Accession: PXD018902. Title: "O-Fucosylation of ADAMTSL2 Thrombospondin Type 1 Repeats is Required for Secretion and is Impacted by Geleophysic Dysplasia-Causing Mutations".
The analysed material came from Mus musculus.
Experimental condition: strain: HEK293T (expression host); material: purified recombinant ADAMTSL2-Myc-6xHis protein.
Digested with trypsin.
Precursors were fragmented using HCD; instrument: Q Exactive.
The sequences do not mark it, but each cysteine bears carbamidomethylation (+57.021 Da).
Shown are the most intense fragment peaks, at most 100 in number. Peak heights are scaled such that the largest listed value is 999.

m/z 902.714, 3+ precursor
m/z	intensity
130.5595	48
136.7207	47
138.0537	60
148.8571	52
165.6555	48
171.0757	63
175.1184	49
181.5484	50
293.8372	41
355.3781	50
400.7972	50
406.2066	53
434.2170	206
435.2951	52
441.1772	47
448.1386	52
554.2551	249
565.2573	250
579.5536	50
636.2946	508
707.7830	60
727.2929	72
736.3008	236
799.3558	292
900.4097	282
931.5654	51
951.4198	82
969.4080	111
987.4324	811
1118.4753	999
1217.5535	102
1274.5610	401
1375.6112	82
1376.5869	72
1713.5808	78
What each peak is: 1118.4753: y9, 987.4324: y8, 636.2946: y5, 1274.5610: y11, 799.3558: y6, 900.4097: y7, 565.2573: y4, 554.2551: b5, 736.3008: b14-H2O++, 434.2170: y3, 969.4080: b9, 1217.5535: y10, 1375.6112: y12, 707.7830: b13-H2O++, 175.1184: y1
Top hit: LSSHEPCSATCTTGVMSTYAMCVR (prob. 0.99)
Modified residues: only the fixed ones | Share of listed intensity explained: 81% | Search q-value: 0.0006 | Organism: Mus musculus | Residues the ladder does not order: L1-E5, P6-A9, T10-T12, C22-V23